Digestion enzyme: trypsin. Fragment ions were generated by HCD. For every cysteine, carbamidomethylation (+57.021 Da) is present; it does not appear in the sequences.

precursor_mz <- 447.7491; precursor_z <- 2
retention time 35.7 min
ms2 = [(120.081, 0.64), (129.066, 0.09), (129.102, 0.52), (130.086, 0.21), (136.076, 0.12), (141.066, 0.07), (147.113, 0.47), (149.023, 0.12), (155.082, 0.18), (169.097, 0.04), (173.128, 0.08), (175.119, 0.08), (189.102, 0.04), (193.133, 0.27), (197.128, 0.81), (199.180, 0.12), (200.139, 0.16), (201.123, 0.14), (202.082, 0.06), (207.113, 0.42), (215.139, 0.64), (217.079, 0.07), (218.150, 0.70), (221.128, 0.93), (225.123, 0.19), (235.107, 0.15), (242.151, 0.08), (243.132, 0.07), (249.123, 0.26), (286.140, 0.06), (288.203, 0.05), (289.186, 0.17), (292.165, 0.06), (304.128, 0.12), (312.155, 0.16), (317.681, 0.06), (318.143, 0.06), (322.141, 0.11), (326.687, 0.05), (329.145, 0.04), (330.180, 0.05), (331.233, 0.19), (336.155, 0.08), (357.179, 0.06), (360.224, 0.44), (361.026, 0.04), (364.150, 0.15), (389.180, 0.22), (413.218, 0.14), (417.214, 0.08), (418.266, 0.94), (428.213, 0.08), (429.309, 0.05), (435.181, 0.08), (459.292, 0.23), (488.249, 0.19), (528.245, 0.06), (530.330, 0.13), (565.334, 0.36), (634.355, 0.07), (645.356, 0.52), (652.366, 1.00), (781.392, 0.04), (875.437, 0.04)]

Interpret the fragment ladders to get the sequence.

The precursor ion at m/z 447.7491 carries charge 2+, so its neutral mass is 893.484 Da.

y series from the C-terminal end, starting value H2O + H+ (19.018):
y1 147.113: +128.095 = K
y2 218.150: +71.037 = A
y3 331.233: +113.083 = L/I
y4 418.266: +87.033 = S
y5 565.334: +147.068 = F
y6 652.366: +87.032 = S
Intact peptide (MH+) less the final y ion: 242.12 = a gap, perhaps E + L/I, or K + N

Reading, N- to C-terminus: <gap 242.12>SFSLAK (unresolved stretches are given as masses). L = Leu or Ile.

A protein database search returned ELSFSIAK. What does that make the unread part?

242.12 = EL (calculated 242.127)
Total: 893.486 Da calculated, 893.484 Da from the precursor.

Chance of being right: 99%
Annotation: 120.08 F immonium; 129.10 y1-H2O; 130.09 y1-NH3; 147.11 y1; 200.14 y2-H2O; 201.12 y2-NH3; 207.11 internal SF-CO; 215.14 a2; 218.15 y2; 225.12 b2-H2O; 235.11 internal SF; 243.13 b2; 304.13 internal SFS-H2O; 312.16 b3-H2O; 317.68 y6-H2O++; 322.14 internal SFS; 326.69 y6++; 331.23 y3; 418.27 y4; 565.33 y5; 634.36 y6-H2O; 652.37 y6